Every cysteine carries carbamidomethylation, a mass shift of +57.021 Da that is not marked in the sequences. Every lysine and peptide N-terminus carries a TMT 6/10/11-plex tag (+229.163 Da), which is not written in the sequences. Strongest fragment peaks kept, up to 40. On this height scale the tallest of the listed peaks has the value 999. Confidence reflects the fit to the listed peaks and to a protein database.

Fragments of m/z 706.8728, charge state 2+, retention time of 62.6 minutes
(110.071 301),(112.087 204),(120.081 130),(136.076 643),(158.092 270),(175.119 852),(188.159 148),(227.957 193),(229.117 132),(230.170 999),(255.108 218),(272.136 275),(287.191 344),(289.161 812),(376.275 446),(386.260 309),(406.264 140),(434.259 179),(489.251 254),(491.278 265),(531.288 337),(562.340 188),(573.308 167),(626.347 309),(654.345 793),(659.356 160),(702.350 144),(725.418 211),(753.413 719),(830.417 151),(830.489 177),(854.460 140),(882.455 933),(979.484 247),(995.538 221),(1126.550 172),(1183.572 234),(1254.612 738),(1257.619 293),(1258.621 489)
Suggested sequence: GFGYVELENR - firm, 99%
Chemical formula: C61[13C]4H98N15[15N]O19; Calculated mass: 1411.7299 Da; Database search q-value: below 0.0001; Species: Drosophila melanogaster; Neutral mass: 1411.731 Da
Fragment assignments:
(110.071 301) "n/a",(112.087 204) "imm. R-NH3",(120.081 130) "imm. F",(136.076 643) "imm. Y",(158.092 270) "y_1-NH3",(175.119 852) "y_1",(188.159 148) "n/a",(227.957 193) "n/a",(229.117 132) "internal VE",(230.170 999) "tag ion",(255.108 218) "n/a",(272.136 275) "y_2-NH3",(287.191 344) "b_1",(289.161 812) "y_2",(376.275 446) "n/a",(386.260 309) "n/a",(406.264 140) "a_2",(434.259 179) "b_2",(489.251 254) "n/a",(491.278 265) "b_3",(531.288 337) "y_4",(562.340 188) "n/a",(573.308 167) "n/a",(626.347 309) "a_4",(654.345 793) "b_4",(659.356 160) "n/a",(702.350 144) "n/a",(725.418 211) "a_5",(753.413 719) "b_5",(830.417 151) "n/a",(830.489 177) "n/a",(854.460 140) "a_6",(882.455 933) "b_6",(979.484 247) "y_8",(995.538 221) "b_7",(1126.550 172) "y_9",(1183.572 234) "n/a",(1254.612 738) "n/a",(1257.619 293) "n/a",(1258.621 489) "n/a"

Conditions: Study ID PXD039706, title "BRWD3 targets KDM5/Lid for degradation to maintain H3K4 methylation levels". The sample material stems from Drosophila melanogaster. The sample: material: embryos; time: 18-24 h after egg laying; extract: anti-HA immunoprecipitation; mixed conditions: BRWD3-HA IP and Oregon-R control IP, 3 replicates each. The proteins had been digested by trypsin. For these measurements the instrument was Orbitrap Fusion and fragmentation was done by HCD.